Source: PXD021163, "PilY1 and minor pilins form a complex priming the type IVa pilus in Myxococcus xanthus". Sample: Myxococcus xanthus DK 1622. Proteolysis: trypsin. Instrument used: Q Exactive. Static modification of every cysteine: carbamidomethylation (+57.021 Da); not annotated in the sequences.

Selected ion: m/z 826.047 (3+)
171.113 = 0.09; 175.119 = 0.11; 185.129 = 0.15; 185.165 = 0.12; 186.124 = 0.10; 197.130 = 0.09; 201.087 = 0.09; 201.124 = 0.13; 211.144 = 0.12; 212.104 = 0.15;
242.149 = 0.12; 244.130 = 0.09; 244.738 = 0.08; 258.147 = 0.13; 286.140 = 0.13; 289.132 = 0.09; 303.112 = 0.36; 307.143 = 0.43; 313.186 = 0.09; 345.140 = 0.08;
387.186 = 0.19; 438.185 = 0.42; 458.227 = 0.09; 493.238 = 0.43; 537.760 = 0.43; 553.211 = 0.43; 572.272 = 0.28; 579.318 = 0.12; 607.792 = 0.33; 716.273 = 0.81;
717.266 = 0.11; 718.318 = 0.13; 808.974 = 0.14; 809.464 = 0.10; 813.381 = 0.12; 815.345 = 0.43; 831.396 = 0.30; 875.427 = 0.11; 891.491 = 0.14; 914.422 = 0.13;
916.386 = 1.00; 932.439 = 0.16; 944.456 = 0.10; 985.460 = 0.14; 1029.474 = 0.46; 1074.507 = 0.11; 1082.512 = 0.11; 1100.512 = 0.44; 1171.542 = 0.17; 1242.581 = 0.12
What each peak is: y(2) at 307.143, y(3) at 438.185, y(4) at 553.211, y(5) at 716.273, y(6) at 815.345, y(7) at 916.386, y(8) at 1029.474, y(9) at 1100.512, y(10) at 1171.542, y(11) at 1242.581, b(3) at 258.147, b(4) at 387.186, b(7) at 718.318, b(8) at 831.396, b(9) at 932.439, b(11) at 1074.507, y(2)-H2O at 289.132, y(9)-H2O at 1082.512, b(8)-H2O at 813.381, b(9)-H2O at 914.422, b(10)-H2O at 985.460, int. AL at 185.129, int. EA at 201.087, int. TV at 201.124, int. TAA at 244.130, int. GVE at 286.140, int. AAC at 303.112
Assignment: TGVEMEALTAACAAALTVYDMCK (0.99)
Mods: only the fixed ones
Elemental formula: C103H170N26O36S4
Theoretical neutral mass: 2475.1154 Da
Intensity explained: 67%
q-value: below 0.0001
Observed mass: 2475.119 Da
Residues whose order the peaks leave open: T1-V3, M5-A7, C22-K23